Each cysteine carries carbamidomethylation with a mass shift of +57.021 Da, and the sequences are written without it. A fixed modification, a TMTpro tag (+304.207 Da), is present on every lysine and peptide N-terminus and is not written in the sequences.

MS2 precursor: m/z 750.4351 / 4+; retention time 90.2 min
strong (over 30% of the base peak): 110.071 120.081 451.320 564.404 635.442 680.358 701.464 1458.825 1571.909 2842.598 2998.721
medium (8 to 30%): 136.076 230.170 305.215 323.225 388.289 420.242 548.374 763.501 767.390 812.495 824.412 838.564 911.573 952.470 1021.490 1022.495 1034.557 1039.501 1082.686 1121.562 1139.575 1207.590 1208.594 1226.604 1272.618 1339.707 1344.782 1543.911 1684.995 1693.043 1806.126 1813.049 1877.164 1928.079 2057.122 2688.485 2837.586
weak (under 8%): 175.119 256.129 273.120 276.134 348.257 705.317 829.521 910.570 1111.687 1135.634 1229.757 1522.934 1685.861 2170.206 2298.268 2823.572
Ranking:
1. TKPFFDNLLQDELQHLK - high, 99%
Calculated monoisotopic mass: 2997.7109 Da | Precursor error: +0.1 ppm | Explained intensity: 50% | Backbone bonds with an ion: 14 of 16 | Source protein: Sacsin (Sacs, D4A1D3) | Protein's organism: Rattus norvegicus | Precursor neutral mass: 2997.711 Da
Fragment annotation: 451.320 is y1, 564.404 is y2, 701.464 is y3, 829.521 is y4, 838.564 is b2, 1082.686 is b4, 1229.757 is b5, 1344.782 is b6, 1458.825 is b7, 1571.909 is b8, 1684.995 is b9, 1813.049 is b10, 1928.079 is b11, 2057.122 is b12, 2170.206 is b13, 2298.268 is b14, 812.495 is y4-NH3, 1543.911 is a8, 2998.721 is precursor, 110.071 is immonium H, 120.081 is immonium F, 305.215 is cleaved tag
Another precursor seems to contribute: DPYSGQSVSLFQALK, charge 3, m/z 750.09; its peaks: 635.442 is y3, 680.358 is b3, 763.501 is y4, 767.390 is b4, 824.412 is b5, 910.570 is y5, 952.470 is b6, 1039.501 is b7

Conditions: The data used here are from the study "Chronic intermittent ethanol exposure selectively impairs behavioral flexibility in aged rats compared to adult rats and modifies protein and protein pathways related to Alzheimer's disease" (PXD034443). Species of origin: Rattus norvegicus. Recorded for this sample: material: hippocampus; time: young adult (8 weeks old at start); tmt mix: ethanol gavage and water gavage rats; fraction: 12. Peptides were produced with trypsin as the protease. For these measurements the instrument was Q Exactive HF.